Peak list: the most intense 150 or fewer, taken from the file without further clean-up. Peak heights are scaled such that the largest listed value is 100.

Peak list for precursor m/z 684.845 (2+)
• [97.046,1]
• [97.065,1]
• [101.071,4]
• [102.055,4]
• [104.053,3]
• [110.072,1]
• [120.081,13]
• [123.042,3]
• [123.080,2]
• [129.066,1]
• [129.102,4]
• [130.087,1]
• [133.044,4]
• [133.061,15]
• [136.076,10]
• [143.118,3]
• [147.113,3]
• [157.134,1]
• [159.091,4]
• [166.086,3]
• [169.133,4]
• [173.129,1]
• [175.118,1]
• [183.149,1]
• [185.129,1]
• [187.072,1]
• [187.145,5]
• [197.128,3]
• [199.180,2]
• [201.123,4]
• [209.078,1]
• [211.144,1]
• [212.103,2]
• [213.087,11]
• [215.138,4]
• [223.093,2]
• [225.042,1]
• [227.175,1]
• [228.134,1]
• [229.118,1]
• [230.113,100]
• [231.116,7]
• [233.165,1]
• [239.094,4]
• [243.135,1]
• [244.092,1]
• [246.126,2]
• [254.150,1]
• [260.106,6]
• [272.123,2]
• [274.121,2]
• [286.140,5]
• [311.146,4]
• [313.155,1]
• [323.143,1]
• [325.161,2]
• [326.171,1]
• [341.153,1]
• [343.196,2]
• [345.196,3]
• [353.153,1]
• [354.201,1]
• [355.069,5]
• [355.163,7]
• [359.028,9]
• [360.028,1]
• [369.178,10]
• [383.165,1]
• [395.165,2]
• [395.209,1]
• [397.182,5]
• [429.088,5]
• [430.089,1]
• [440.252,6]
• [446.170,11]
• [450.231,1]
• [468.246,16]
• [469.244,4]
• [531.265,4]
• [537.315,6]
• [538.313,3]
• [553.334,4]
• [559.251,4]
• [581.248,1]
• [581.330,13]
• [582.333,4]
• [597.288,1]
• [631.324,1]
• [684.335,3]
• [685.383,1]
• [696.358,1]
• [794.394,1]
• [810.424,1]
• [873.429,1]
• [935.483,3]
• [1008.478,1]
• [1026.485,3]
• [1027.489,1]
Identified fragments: y1 +N 133.061, y2 +P 230.113, y3 +I 343.196, y8 810.424, b3 +DGI 286.140, b4 +C[Carbamidomethyl] 446.170, b5 +I 559.251, b10 1026.485, y2-H2O 212.103, y2-NH3 213.087, y3-NH3 326.171, y6-NH3 597.288, y7-NH3 696.358, b8-H2O 794.394, b10-H2O 1008.478, PVG internal 254.150, VGD internal 272.123, PVGD internal 369.178, PVGDV internal 468.246, PVGDVI internal 581.330, Imm-C(cam) 133.044, y2 isotope 231.116, PVGDVI internal isotope 582.333, b10 isotope 1027.489
Sequence: DGIC[Carbamidomethyl]IPVGDVIPN (prob. 99%)
Modifications: carbamidomethylation on C4
Molecular formula: C59H97N15O20S
Bonds covered: 6 of 12
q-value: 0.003
Species: Giardia intestinalis
Neutral mass: 1367.675 Da
Residues whose order the peaks leave open: D1-I3, P6-V10

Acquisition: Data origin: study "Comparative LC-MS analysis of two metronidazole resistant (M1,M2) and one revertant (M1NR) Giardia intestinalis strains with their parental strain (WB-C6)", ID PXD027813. Species sampled: Giardia lamblia ATCC 50803. Sample details: material: trophozoite cells; medium: TYI-S-33; strain: WB-C6; genotype: parental, metronidazole sensitive. Protease used: trypsin. Acquisition details: instrument Q Exactive Plus, fragmentation HCD.